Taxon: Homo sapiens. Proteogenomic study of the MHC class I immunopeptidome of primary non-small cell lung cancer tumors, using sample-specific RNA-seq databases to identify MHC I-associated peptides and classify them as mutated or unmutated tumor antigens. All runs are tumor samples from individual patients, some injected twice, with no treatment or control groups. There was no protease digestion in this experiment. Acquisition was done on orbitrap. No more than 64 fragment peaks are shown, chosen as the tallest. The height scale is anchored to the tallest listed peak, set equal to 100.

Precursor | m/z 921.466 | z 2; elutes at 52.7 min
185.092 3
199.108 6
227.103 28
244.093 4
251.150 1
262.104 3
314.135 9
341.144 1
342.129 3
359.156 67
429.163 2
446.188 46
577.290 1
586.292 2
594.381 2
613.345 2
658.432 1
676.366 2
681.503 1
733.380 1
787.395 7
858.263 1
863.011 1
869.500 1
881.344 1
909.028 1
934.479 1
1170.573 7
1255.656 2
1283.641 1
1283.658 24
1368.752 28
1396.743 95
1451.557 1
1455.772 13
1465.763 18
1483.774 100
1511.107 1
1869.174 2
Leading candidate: LTEEASRPNTALISPEN 90%
Mods: none
Calculated mass: 1840.9167 Da
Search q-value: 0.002
Measured neutral mass: 1840.917 Da
Residues whose order the peaks leave open: L1-R7, P8-A11, E16-N17
Assignments: 262.104 -> y2; 359.156 -> y3; 446.188 -> y4; 787.395 -> b7; 1170.573 -> b11; 1283.658 -> b12; 1396.743 -> b13; 1483.774 -> b14; 244.093 -> y2-H2O; 341.144 -> y3-H2O; 342.129 -> y3-NH3; 429.163 -> y4-NH3; 1465.763 -> b14-H2O; 733.380 -> b14-H2O^2; 1255.656 -> a12; 1368.752 -> a13; 1455.772 -> a14; 185.092 -> int(SP); 199.108 -> int(PE-CO); 227.103 -> int(PE); 314.135 -> int(SPE)